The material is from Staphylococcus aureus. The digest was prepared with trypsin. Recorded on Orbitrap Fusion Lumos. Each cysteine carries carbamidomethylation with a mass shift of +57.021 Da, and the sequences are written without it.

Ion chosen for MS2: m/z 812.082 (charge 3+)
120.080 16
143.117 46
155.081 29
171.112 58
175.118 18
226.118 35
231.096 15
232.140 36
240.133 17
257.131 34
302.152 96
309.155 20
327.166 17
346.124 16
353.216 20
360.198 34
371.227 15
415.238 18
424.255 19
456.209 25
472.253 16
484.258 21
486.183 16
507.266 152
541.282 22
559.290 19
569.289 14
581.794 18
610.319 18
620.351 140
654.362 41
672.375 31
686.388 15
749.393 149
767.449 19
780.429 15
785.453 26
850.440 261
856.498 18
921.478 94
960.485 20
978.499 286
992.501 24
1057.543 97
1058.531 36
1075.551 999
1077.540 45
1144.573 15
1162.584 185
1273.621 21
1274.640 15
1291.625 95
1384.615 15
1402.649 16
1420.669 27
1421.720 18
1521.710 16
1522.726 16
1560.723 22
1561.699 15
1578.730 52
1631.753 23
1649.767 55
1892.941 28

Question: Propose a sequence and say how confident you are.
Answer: AVMLGSLLAGTEESPGATEIFQGR
How sure: firm

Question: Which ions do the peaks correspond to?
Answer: 175.118 (y1 +R), 232.140 (y2 +G), 360.198 (y3 +Q), 507.266 (y4 +F), 620.351 (y5 +I), 749.393 (y6 +E), 850.440 (y7 +T), 921.478 (y8 +A), 978.499 (y9 +G), 1075.551 (y10 +P), 1162.584 (y11 +S), 581.794 (y11(2+)), 1291.625 (y12 +E), 1420.669 (y13 +E), 1521.710 (y14 +T), 1578.730 (y15 +G), 1649.767 (y16 +A), 171.112 (b2 +AV), 302.152 (b3 +M), 415.238 (b4 +L), 472.253 (b5 +G), 559.290 (b6 +S), 672.375 (b7 +L), 785.453 (b8 +L), 856.498 (b9 +A), 960.485 (y9-H2O), 1057.543 (y10-H2O), 1058.531 (y10-NH3), 1144.573 (y11-H2O), 1273.621 (y12-H2O), 1402.649 (y13-H2O), 1560.723 (y15-H2O), 1561.699 (y15-NH3), 1631.753 (y16-H2O), 541.282 (b6-H2O), 654.362 (b7-H2O), 767.449 (b8-H2O), 143.117 (a2), 155.081 (internal PG), 226.118 (internal PGA), 231.096 (internal TE), 327.166 (internal PGAT), 346.124 (internal EES), 371.227 (internal LGSL), 456.209 (internal PGATE), 569.289 (internal PGATEI), 120.080 (imm. F), 1522.726 (y14 isotope)

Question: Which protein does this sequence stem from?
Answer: Inosine-5'-monophosphate dehydrogenase (guaB, P65169), residues 359 to 382.